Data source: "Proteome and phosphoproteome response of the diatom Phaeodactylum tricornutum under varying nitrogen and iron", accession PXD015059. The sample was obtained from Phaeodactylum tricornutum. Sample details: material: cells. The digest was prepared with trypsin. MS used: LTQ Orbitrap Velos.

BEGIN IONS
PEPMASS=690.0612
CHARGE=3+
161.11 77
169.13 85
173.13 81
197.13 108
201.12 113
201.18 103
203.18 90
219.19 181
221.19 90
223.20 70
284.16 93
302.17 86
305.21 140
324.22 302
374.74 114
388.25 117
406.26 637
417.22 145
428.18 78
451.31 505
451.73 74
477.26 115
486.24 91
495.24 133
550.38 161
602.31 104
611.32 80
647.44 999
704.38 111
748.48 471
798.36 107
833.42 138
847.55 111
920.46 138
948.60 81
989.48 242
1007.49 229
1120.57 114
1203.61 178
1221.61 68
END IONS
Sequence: [iTRAQ8plex]-TPSNESSLTVTPVK[iTRAQ8plex]
Certainty: 99%
Molecular formula: C76[13C]14H154N22[15N]2O30; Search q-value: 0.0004; Source protein: Rhodanese domain-containing protein (PHATRDRAFT_47159, B7G2P5); Location: 705-718; Order taken from the database: P2-N4
Peaks accounted for: 647.44 y3; 406.26 b1; 451.31 y1; 748.48 y4; 324.22 y3++; 989.48 b7-H2O; 1007.49 b7; 1203.61 b9-H2O; 550.38 y2; 305.21 intact tag; 833.42 b5; 920.46 b6; 374.74 y4++; 1120.57 b8; 201.12 internal-SL; 847.55 y5; 704.38 b4; 197.13 internal-PV; 284.16 internal-SLT-H2O; 302.17 internal-SLT; 169.13 internal-PV-CO; 948.60 y6; 173.13 internal-SL-CO; 1221.61 b9